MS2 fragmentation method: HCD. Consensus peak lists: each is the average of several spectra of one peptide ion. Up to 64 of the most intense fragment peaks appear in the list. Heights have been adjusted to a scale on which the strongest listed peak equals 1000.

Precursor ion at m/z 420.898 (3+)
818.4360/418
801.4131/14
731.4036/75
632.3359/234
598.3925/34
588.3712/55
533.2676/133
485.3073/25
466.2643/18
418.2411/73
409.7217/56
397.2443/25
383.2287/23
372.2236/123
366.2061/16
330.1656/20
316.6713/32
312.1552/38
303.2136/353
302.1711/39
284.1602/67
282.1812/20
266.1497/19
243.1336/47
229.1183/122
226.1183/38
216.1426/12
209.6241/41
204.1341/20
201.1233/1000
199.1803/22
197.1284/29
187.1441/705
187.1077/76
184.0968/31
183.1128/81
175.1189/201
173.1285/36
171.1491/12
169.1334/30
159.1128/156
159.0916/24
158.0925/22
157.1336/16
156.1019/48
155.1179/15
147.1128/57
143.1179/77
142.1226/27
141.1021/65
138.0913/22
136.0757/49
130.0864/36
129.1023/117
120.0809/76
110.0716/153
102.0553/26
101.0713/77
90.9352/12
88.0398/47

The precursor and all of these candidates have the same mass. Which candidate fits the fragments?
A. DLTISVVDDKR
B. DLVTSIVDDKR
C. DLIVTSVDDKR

Best fit: A
b and y ions matched in the spectrum: 14 for A, 8 for B and 8 for C.

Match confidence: very high
Fragment annotation: 88.0398 = a1 | 158.0925 = y1-NH3 | 159.1128 = SV-CO internal | 175.1189 = y1 | 187.1077 = SV internal | 201.1233 = a2 | 209.6241 = y3 2+ | 229.1183 = b2 | 302.1711 = a3 | 303.2136 = y2 | 312.1552 = b3-H2O | 316.6713 = y5 2+ | 330.1656 = b3 | 366.2061 = y6 2+ | 409.7217 = y7 2+ | 418.2411 = y3 | 466.2643 = y8 2+ | 533.2676 = y4 | 632.3359 = y5 | 731.4036 = y6 | 801.4131 = y7-NH3 | 818.4360 = y7